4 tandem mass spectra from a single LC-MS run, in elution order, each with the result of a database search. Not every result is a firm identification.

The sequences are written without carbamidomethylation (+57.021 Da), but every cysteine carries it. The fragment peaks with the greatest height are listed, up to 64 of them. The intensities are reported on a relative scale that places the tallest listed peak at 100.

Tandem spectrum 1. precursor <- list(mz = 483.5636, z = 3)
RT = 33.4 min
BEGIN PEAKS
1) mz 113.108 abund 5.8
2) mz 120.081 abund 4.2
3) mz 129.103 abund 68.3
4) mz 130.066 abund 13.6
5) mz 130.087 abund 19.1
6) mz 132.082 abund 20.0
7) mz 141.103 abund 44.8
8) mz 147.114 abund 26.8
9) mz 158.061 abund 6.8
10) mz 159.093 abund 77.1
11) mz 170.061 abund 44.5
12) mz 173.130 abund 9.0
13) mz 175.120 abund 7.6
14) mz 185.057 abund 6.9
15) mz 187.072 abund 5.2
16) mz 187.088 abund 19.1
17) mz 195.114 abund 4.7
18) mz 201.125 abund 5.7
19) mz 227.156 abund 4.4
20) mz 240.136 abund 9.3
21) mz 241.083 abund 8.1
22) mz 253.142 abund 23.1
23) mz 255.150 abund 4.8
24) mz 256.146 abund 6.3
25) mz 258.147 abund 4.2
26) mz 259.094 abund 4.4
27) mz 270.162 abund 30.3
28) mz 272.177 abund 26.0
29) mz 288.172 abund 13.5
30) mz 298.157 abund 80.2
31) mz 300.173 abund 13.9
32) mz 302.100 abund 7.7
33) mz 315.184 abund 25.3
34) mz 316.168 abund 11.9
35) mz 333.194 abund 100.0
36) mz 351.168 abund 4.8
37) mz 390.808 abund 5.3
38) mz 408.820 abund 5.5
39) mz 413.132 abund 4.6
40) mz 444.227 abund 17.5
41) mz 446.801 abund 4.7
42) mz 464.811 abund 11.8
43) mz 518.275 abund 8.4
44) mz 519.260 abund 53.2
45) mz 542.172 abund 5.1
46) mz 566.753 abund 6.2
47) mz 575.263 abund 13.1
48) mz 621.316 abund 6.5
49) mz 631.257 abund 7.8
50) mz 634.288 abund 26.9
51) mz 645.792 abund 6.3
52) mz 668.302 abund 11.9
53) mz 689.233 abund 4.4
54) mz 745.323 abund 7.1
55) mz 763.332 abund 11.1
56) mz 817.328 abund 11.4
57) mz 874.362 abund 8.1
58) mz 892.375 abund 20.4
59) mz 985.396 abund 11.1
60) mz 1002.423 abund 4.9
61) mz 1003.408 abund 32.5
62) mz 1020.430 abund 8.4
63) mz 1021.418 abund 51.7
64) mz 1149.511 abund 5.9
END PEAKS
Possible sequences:
  LWKEEEDGQ[+0.9840]WK (0.99)
Formula: C66H93N15O22
Calculated mass: 1447.6620 Da
Bonds covered: 9 of 10
Neutral mass: 1447.669 Da
Assigned peaks:
BEGIN PEAKS
1) mz 113.108 abund 5.8 ?
2) mz 120.081 abund 4.2 ?
3) mz 129.103 abund 68.3 y1-H2O
4) mz 130.066 abund 13.6 ?
5) mz 130.087 abund 19.1 y1-NH3
6) mz 132.082 abund 20.0 ?
7) mz 141.103 abund 44.8 ?
8) mz 147.114 abund 26.8 y1
9) mz 158.061 abund 6.8 ?
10) mz 159.093 abund 77.1 imm W
11) mz 170.061 abund 44.5 ?
12) mz 173.130 abund 9.0 ?
13) mz 175.120 abund 7.6 ?
14) mz 185.057 abund 6.9 ?
15) mz 187.072 abund 5.2 int. GQ[+0.9840]
16) mz 187.088 abund 19.1 ?
17) mz 195.114 abund 4.7 ?
18) mz 201.125 abund 5.7 ?
19) mz 227.156 abund 4.4 ?
20) mz 240.136 abund 9.3 int. KE-H2O
21) mz 241.083 abund 8.1 int. EE-H2O
22) mz 253.142 abund 23.1 ?
23) mz 255.150 abund 4.8 ?
24) mz 256.146 abund 6.3 ?
25) mz 258.147 abund 4.2 int. KE
26) mz 259.094 abund 4.4 int. EE
27) mz 270.162 abund 30.3 ?
28) mz 272.177 abund 26.0 a2
29) mz 288.172 abund 13.5 ?
30) mz 298.157 abund 80.2 ?
31) mz 300.173 abund 13.9 b2
32) mz 302.100 abund 7.7 int. EDG
33) mz 315.184 abund 25.3 y2-H2O
34) mz 316.168 abund 11.9 y2-NH3
35) mz 333.194 abund 100.0 y2
36) mz 351.168 abund 4.8 ?
37) mz 390.808 abund 5.3 ?
38) mz 408.820 abund 5.5 ?
39) mz 413.132 abund 4.6 ?
40) mz 444.227 abund 17.5 y3-H2O
41) mz 446.801 abund 4.7 ?
42) mz 464.811 abund 11.8 ?
43) mz 518.275 abund 8.4 ?
44) mz 519.260 abund 53.2 y4
45) mz 542.172 abund 5.1 ?
46) mz 566.753 abund 6.2 y9-NH3++
47) mz 575.263 abund 13.1 y9++
48) mz 621.316 abund 6.5 ?
49) mz 631.257 abund 7.8 ?
50) mz 634.288 abund 26.9 y5
51) mz 645.792 abund 6.3 ?
52) mz 668.302 abund 11.9 y10++
53) mz 689.233 abund 4.4 ?
54) mz 745.323 abund 7.1 y6-H2O
55) mz 763.332 abund 11.1 y6
56) mz 817.328 abund 11.4 ?
57) mz 874.362 abund 8.1 y7-H2O
58) mz 892.375 abund 20.4 y7
59) mz 985.396 abund 11.1 ?
60) mz 1002.423 abund 4.9 ?
61) mz 1003.408 abund 32.5 y8-H2O
62) mz 1020.430 abund 8.4 ?
63) mz 1021.418 abund 51.7 y8
64) mz 1149.511 abund 5.9 y9
END PEAKS

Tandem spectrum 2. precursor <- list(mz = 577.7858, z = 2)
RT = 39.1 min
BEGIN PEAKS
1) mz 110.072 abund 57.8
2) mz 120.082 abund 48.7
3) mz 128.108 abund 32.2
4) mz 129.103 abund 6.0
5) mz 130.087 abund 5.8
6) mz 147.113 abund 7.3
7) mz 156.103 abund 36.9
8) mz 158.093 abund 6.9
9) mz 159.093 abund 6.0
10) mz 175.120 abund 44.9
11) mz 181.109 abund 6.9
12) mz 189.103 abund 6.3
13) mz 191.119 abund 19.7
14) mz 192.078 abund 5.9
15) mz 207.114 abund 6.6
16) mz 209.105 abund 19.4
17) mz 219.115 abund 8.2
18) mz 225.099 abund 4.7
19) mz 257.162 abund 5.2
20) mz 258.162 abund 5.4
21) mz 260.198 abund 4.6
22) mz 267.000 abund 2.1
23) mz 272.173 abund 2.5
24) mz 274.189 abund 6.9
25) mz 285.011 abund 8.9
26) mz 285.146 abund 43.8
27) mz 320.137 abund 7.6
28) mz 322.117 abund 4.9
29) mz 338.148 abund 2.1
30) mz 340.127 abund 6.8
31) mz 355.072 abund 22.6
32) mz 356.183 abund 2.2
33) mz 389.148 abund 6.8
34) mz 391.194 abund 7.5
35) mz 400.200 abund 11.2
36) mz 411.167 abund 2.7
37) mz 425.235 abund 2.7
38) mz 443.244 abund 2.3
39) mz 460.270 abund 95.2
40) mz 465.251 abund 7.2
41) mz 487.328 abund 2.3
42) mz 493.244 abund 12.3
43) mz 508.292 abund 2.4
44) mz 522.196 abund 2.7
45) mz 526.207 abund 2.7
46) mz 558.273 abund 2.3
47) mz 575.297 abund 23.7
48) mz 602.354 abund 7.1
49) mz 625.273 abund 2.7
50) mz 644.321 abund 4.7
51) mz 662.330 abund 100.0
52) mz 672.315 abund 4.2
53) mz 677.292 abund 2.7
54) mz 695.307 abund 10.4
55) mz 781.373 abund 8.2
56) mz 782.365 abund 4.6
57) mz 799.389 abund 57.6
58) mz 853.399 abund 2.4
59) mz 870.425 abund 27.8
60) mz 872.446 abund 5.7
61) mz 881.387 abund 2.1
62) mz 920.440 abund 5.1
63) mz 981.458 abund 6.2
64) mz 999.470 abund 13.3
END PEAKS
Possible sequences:
  [+42.0106]-LEAHSDWVR (0.99)
Formula: C51H75N15O16
Calculated mass: 1153.5516 Da
Bonds covered: 8 of 8
Neutral mass: 1153.557 Da
Assigned peaks:
BEGIN PEAKS
1) mz 110.072 abund 57.8 imm H
2) mz 120.082 abund 48.7 ?
3) mz 128.108 abund 32.2 a1
4) mz 129.103 abund 6.0 ?
5) mz 130.087 abund 5.8 ?
6) mz 147.113 abund 7.3 ?
7) mz 156.103 abund 36.9 b1
8) mz 158.093 abund 6.9 y1-NH3
9) mz 159.093 abund 6.0 imm W
10) mz 175.120 abund 44.9 y1
11) mz 181.109 abund 6.9 int. AH-CO
12) mz 189.103 abund 6.3 ?
13) mz 191.119 abund 19.7 ?
14) mz 192.078 abund 5.9 ?
15) mz 207.114 abund 6.6 ?
16) mz 209.105 abund 19.4 int. AH
17) mz 219.115 abund 8.2 ?
18) mz 225.099 abund 4.7 int. HS
19) mz 257.162 abund 5.2 y2-NH3
20) mz 258.162 abund 5.4 ?
21) mz 260.198 abund 4.6 ?
22) mz 267.000 abund 2.1 ?
23) mz 272.173 abund 2.5 ?
24) mz 274.189 abund 6.9 y2
25) mz 285.011 abund 8.9 ?
26) mz 285.146 abund 43.8 b2
27) mz 320.137 abund 7.6 int. EAH-H2O
28) mz 322.117 abund 4.9 int. HSD-H2O
29) mz 338.148 abund 2.1 int. EAH
30) mz 340.127 abund 6.8 int. HSD
31) mz 355.072 abund 22.6 ?
32) mz 356.183 abund 2.2 b3
33) mz 389.148 abund 6.8 int. SDW
34) mz 391.194 abund 7.5 y6-H2O++
35) mz 400.200 abund 11.2 y6++
36) mz 411.167 abund 2.7 int. AHSD
37) mz 425.235 abund 2.7 ?
38) mz 443.244 abund 2.3 y3-NH3
39) mz 460.270 abund 95.2 y3
40) mz 465.251 abund 7.2 a4
41) mz 487.328 abund 2.3 ?
42) mz 493.244 abund 12.3 b4
43) mz 508.292 abund 2.4 ?
44) mz 522.196 abund 2.7 ?
45) mz 526.207 abund 2.7 int. HSDW
46) mz 558.273 abund 2.3 y4-NH3
47) mz 575.297 abund 23.7 y4
48) mz 602.354 abund 7.1 ?
49) mz 625.273 abund 2.7 ?
50) mz 644.321 abund 4.7 y5-H2O
51) mz 662.330 abund 100.0 y5
52) mz 672.315 abund 4.2 ?
53) mz 677.292 abund 2.7 b6-H2O
54) mz 695.307 abund 10.4 b6
55) mz 781.373 abund 8.2 y6-H2O
56) mz 782.365 abund 4.6 y6-NH3
57) mz 799.389 abund 57.6 y6
58) mz 853.399 abund 2.4 y7-NH3
59) mz 870.425 abund 27.8 y7
60) mz 872.446 abund 5.7 ?
61) mz 881.387 abund 2.1 b7
62) mz 920.440 abund 5.1 ?
63) mz 981.458 abund 6.2 y8-H2O
64) mz 999.470 abund 13.3 y8
END PEAKS

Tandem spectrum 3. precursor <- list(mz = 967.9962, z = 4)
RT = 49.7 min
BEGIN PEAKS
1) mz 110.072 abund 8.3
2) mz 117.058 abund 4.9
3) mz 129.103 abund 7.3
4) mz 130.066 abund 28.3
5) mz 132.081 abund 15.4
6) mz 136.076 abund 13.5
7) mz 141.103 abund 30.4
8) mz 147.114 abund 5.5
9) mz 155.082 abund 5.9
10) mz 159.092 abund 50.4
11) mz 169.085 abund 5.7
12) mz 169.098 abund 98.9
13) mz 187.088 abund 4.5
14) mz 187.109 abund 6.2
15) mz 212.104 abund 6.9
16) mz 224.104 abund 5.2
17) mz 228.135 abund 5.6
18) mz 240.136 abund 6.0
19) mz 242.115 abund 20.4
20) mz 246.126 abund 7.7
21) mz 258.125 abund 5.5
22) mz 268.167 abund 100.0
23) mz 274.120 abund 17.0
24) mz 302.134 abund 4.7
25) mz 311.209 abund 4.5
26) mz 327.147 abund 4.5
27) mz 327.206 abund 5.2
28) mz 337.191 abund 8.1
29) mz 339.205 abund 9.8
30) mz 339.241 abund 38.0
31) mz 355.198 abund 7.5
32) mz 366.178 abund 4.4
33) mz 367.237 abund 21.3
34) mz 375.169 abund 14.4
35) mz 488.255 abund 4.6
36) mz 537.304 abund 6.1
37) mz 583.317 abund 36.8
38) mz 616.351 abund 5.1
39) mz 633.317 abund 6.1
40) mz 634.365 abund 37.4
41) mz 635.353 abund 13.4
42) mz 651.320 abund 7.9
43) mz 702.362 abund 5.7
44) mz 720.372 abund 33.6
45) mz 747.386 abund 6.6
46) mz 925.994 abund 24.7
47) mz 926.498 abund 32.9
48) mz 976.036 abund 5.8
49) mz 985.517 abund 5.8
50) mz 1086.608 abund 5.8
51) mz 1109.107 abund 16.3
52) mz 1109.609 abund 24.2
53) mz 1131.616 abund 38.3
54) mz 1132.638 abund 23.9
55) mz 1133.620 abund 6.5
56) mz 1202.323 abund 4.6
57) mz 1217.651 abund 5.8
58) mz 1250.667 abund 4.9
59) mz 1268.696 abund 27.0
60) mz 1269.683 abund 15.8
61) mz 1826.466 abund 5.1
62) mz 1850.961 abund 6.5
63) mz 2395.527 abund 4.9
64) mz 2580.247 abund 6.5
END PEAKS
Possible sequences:
  [+43.0058]-INNAHTIGCNAVSWAPAVVPGSLIDHPSGQKPNYIK (0.60)
Neutral mass: 3867.956 Da
Assigned peaks:
BEGIN PEAKS
1) mz 110.072 abund 8.3 imm H
2) mz 117.058 abund 4.9 ?
3) mz 129.103 abund 7.3 a1
4) mz 130.066 abund 28.3 ?
5) mz 132.081 abund 15.4 ?
6) mz 136.076 abund 13.5 imm Y
7) mz 141.103 abund 30.4 ?
8) mz 147.114 abund 5.5 y1
9) mz 155.082 abund 5.9 ?
10) mz 159.092 abund 50.4 imm W
11) mz 169.085 abund 5.7 ?
12) mz 169.098 abund 98.9 ?
13) mz 187.088 abund 4.5 ?
14) mz 187.109 abund 6.2 ?
15) mz 212.104 abund 6.9 ?
16) mz 224.104 abund 5.2 int. PGS-H2O
17) mz 228.135 abund 5.6 ?
18) mz 240.136 abund 6.0 int. APA
19) mz 242.115 abund 20.4 int. PGS
20) mz 246.126 abund 7.7 ?
21) mz 258.125 abund 5.5 ?
22) mz 268.167 abund 100.0 int. PAV
23) mz 274.120 abund 17.0 ?
24) mz 302.134 abund 4.7 ?
25) mz 311.209 abund 4.5 ?
26) mz 327.147 abund 4.5 ?
27) mz 327.206 abund 5.2 ?
28) mz 337.191 abund 8.1 ?
29) mz 339.205 abund 9.8 int. APAV
30) mz 339.241 abund 38.0 ?
31) mz 355.198 abund 7.5 int. PGSL
32) mz 366.178 abund 4.4 int. IDH
33) mz 367.237 abund 21.3 int. PAVV
34) mz 375.169 abund 14.4 int. PNY
35) mz 488.255 abund 4.6 int. PNYI
36) mz 537.304 abund 6.1 y4
37) mz 583.317 abund 36.8 ?
38) mz 616.351 abund 5.1 ?
39) mz 633.317 abund 6.1 ?
40) mz 634.365 abund 37.4 y5
41) mz 635.353 abund 13.4 ?
42) mz 651.320 abund 7.9 ?
43) mz 702.362 abund 5.7 ?
44) mz 720.372 abund 33.6 ?
45) mz 747.386 abund 6.6 ?
46) mz 925.994 abund 24.7 y17++
47) mz 926.498 abund 32.9 y17++ isotope
48) mz 976.036 abund 5.8 ?
49) mz 985.517 abund 5.8 ?
50) mz 1086.608 abund 5.8 ?
51) mz 1109.107 abund 16.3 y21++
52) mz 1109.609 abund 24.2 y21++ isotope
53) mz 1131.616 abund 38.3 y10
54) mz 1132.638 abund 23.9 ?
55) mz 1133.620 abund 6.5 ?
56) mz 1202.323 abund 4.6 ?
57) mz 1217.651 abund 5.8 ?
58) mz 1250.667 abund 4.9 y11-H2O
59) mz 1268.696 abund 27.0 y11
60) mz 1269.683 abund 15.8 ?
61) mz 1826.466 abund 5.1 ?
62) mz 1850.961 abund 6.5 y17
63) mz 2395.527 abund 4.9 ?
64) mz 2580.247 abund 6.5 ?
END PEAKS

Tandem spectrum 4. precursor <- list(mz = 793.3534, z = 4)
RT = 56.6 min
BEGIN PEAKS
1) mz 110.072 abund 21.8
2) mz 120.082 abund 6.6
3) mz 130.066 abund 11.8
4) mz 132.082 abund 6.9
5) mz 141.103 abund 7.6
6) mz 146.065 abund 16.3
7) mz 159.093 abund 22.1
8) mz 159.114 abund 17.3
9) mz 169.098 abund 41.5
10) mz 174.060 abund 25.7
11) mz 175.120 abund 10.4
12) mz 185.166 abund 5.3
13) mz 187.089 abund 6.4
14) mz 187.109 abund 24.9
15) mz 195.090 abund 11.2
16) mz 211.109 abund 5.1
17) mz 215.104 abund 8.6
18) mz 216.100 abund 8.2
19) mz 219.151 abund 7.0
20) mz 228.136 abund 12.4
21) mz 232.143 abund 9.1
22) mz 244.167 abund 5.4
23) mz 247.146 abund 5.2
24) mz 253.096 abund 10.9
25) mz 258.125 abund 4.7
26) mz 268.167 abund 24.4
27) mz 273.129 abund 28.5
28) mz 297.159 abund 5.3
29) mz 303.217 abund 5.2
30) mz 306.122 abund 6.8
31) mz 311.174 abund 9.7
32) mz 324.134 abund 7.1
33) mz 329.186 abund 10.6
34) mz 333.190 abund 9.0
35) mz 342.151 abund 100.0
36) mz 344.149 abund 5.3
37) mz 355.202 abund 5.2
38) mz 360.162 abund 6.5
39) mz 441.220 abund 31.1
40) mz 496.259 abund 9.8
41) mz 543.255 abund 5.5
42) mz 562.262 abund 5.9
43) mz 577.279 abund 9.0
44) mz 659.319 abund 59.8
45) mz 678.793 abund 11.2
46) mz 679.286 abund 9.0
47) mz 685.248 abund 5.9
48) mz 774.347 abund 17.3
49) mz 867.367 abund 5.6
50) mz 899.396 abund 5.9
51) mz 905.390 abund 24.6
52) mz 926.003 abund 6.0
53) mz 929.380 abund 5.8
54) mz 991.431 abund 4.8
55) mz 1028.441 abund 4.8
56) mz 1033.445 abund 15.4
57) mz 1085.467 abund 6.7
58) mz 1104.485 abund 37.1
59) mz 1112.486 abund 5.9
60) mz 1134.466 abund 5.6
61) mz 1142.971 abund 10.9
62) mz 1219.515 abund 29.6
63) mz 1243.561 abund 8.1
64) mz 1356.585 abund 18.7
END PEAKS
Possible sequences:
  [+42.0106]-MVSVINTVDTSHEDMIHDAQMDYYGTR (0.99)
Formula: C133H204N36O48S3
Calculated mass: 3169.3791 Da
Bonds covered: 16 of 26
Neutral mass: 3169.384 Da
Assigned peaks:
BEGIN PEAKS
1) mz 110.072 abund 21.8 imm H
2) mz 120.082 abund 6.6 ?
3) mz 130.066 abund 11.8 ?
4) mz 132.082 abund 6.9 ?
5) mz 141.103 abund 7.6 ?
6) mz 146.065 abund 16.3 a1
7) mz 159.093 abund 22.1 ?
8) mz 159.114 abund 17.3 int. VS-CO
9) mz 169.098 abund 41.5 int. VS-H2O
10) mz 174.060 abund 25.7 b1
11) mz 175.120 abund 10.4 y1
12) mz 185.166 abund 5.3 ?
13) mz 187.089 abund 6.4 ?
14) mz 187.109 abund 24.9 int. VS
15) mz 195.090 abund 11.2 ?
16) mz 211.109 abund 5.1 ?
17) mz 215.104 abund 8.6 int. VD
18) mz 216.100 abund 8.2 int. NT
19) mz 219.151 abund 7.0 ?
20) mz 228.136 abund 12.4 int. IN
21) mz 232.143 abund 9.1 ?
22) mz 244.167 abund 5.4 ?
23) mz 247.146 abund 5.2 ?
24) mz 253.096 abund 10.9 int. HD
25) mz 258.125 abund 4.7 ?
26) mz 268.167 abund 24.4 ?
27) mz 273.129 abund 28.5 b2
28) mz 297.159 abund 5.3 ?
29) mz 303.217 abund 5.2 ?
30) mz 306.122 abund 6.8 ?
31) mz 311.174 abund 9.7 int. INT-H2O
32) mz 324.134 abund 7.1 int. HDA
33) mz 329.186 abund 10.6 int. INT
34) mz 333.190 abund 9.0 y3
35) mz 342.151 abund 100.0 b3-H2O
36) mz 344.149 abund 5.3 ?
37) mz 355.202 abund 5.2 ?
38) mz 360.162 abund 6.5 b3
39) mz 441.220 abund 31.1 b4-H2O
40) mz 496.259 abund 9.8 y4
41) mz 543.255 abund 5.5 ?
42) mz 562.262 abund 5.9 ?
43) mz 577.279 abund 9.0 ?
44) mz 659.319 abund 59.8 y5
45) mz 678.793 abund 11.2 y11++
46) mz 679.286 abund 9.0 ?
47) mz 685.248 abund 5.9 ?
48) mz 774.347 abund 17.3 y6
49) mz 867.367 abund 5.6 ?
50) mz 899.396 abund 5.9 ?
51) mz 905.390 abund 24.6 y7
52) mz 926.003 abund 6.0 ?
53) mz 929.380 abund 5.8 ?
54) mz 991.431 abund 4.8 y16++
55) mz 1028.441 abund 4.8 ?
56) mz 1033.445 abund 15.4 y8
57) mz 1085.467 abund 6.7 y18++
58) mz 1104.485 abund 37.1 y9
59) mz 1112.486 abund 5.9 ?
60) mz 1134.466 abund 5.6 y19-NH3++
61) mz 1142.971 abund 10.9 y19++
62) mz 1219.515 abund 29.6 y10
63) mz 1243.561 abund 8.1 ?
64) mz 1356.585 abund 18.7 y11
END PEAKS

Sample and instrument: Derived from Homo sapiens. Proteins were subjected to digestion with trypsin. Fragment ions were generated by HCD.